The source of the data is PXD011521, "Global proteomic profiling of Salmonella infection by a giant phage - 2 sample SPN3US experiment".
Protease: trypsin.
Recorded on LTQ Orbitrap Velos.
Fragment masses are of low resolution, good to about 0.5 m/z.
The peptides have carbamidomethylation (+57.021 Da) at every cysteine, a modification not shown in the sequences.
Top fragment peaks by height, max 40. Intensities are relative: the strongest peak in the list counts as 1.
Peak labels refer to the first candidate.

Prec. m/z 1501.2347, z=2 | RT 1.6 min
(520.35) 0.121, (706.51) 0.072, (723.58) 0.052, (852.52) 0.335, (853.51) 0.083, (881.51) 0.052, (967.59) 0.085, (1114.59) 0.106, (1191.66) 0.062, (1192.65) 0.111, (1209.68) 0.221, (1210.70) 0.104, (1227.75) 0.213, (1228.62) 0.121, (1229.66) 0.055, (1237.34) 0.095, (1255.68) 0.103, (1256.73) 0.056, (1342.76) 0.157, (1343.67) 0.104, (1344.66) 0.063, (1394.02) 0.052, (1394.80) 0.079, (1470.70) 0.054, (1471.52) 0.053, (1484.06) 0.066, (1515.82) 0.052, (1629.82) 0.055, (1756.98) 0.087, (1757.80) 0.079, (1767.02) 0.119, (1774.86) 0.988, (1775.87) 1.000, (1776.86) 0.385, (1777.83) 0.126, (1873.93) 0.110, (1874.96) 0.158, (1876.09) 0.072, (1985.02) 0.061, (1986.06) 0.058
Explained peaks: y4 at 520.35, b7-H2O at 723.58, y7 at 852.52, y7 13C at 853.51, b9-H2O at 881.51, y8 at 967.59, y9 at 1114.59, b12-H2O at 1209.68, b12 at 1227.75, b12 13C at 1228.62, y22 2+ at 1237.34, y11 at 1342.76, y11 13C at 1343.67, b14-NH3 at 1470.70, b14-NH3 13C at 1471.52, y15-H2O at 1756.98, y15 at 1774.86, y15 13C at 1775.87, y16 at 1873.93, y16 13C at 1874.96, y17-NH3 at 1985.02, y17-NH3 13C at 1986.06
Proposed peptide: TLAQDVLGTTQVPYGDEVFDFGKPFEK
Probability correct: 90%
Theoretical neutral mass: 3000.4757 Da | Error: -6.9 ppm | Bonds covered: 8 of 26 | Observed mass: 3000.455 Da | Order not shown by the fragments: T1-D5, V6-Q11, P13-D16, E17-V18, F21-K23, P24-K27